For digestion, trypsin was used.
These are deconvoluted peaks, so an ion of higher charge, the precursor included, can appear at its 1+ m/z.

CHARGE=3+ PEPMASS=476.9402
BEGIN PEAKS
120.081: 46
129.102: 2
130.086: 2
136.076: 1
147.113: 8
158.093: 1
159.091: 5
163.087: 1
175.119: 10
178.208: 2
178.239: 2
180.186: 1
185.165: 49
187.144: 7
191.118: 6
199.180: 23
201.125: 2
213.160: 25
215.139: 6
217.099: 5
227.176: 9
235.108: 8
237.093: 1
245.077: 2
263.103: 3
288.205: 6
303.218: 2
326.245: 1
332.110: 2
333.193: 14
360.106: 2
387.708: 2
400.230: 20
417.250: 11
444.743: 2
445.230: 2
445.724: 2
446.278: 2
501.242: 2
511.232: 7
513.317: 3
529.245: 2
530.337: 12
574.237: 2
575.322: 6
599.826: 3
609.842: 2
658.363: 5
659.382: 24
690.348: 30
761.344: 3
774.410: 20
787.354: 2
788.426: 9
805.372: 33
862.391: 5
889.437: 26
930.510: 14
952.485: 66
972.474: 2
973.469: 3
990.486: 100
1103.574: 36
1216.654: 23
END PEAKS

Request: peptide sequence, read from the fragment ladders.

Precursor at m/z 476.9402 and 3+, hence neutral mass 1427.799 Da.

y series read C-terminus first; origin at water plus a proton (19.018):
y1 147.113: +128.095 = K
y2 303.218: +156.105 = R
y3 417.250: +114.032 = N
y4 530.337: +113.087 = L/I
y5 659.382: +129.045 = E
y6 774.410: +115.028 = D
y7 889.437: +115.027 = D
y8 990.486: +101.049 = T
y9 1103.574: +113.088 = L/I
y10 1216.654: +113.080 = L/I
What remains between the final y ion and the whole peptide (MH+)? 212.15 = perhaps L/I + V (order unknown)

b series, read from the N-terminus, starting from a proton (1.007):
b2 213.160: +212.153 = perhaps L/I + V (order unknown)
b3 326.245: +113.085 = L/I

These singly charged ions give only part of the sequence: [212.153]LLTDDELNRK. Read L as L or I.

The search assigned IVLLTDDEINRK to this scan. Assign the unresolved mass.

- IV: calculated 212.152, observed 212.153
Whole peptide: calculated 1427.798 Da, measured 1427.799.

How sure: confident
Assignments: {"y1": 147.113, "y2": 303.218, "y3": 417.250, "y4": 530.337, "y5": 659.382, "y6": 774.410, "y6(2+)": 387.708, "y7": 889.437, "y7(2+)": 445.230, "y8": 990.486, "y9": 1103.574, "y10": 1216.654, "y11(2+)": 658.363, "b2": 213.160, "b3": 326.245, "y1-18": 129.102, "y1-17": 130.086, "y3-17": 400.230, "y4-17": 513.317, "y8-18": 972.474, "y8-17": 973.469, "y10-18(2+)": 599.826, "a2": 185.165, "internal LT-28": 187.144, "internal LL-28": 199.180, "internal LT": 215.139, "internal LL": 227.176, "internal DE": 245.077, "internal TDD": 332.110, "internal DDE": 360.106}